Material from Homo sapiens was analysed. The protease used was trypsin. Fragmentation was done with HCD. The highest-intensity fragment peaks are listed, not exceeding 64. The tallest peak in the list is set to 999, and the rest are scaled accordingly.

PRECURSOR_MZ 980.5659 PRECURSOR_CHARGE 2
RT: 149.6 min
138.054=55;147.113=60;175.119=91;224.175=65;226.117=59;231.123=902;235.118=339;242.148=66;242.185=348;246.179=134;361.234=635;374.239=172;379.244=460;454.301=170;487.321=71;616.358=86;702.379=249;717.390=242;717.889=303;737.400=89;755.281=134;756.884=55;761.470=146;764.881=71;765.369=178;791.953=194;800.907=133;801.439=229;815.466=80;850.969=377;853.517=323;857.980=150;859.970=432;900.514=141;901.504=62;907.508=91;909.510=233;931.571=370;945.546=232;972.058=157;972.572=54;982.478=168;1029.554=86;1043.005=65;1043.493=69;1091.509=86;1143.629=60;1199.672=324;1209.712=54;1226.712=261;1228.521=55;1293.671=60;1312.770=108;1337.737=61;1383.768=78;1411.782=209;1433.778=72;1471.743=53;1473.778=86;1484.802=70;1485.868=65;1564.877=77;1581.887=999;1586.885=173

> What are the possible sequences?
IKHPTALGLEVGQEIQVK 0.99

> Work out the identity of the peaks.
147.113 y1, 224.175 b2-H2O, 235.118 HP internal, 242.148 IQ internal, 242.185 b2, 246.179 y2, 361.234 b3-H2O, 374.239 y3, 379.244 b3, 487.321 y4, 616.358 y5, 737.400 b14++, 761.470 b7, 801.439 y7, 850.969 y16-H2O++, 857.980 b16++, 859.970 y16++, 900.514 y8, 907.508 b17++, 931.571 b9, 972.058 precursor-NH3++, 1029.554 y9, 1199.672 y11, 1312.770 y12, 1383.768 y13, 1473.778 b14, 1564.877 y15-NH3, 1581.887 y15, 1586.885 b15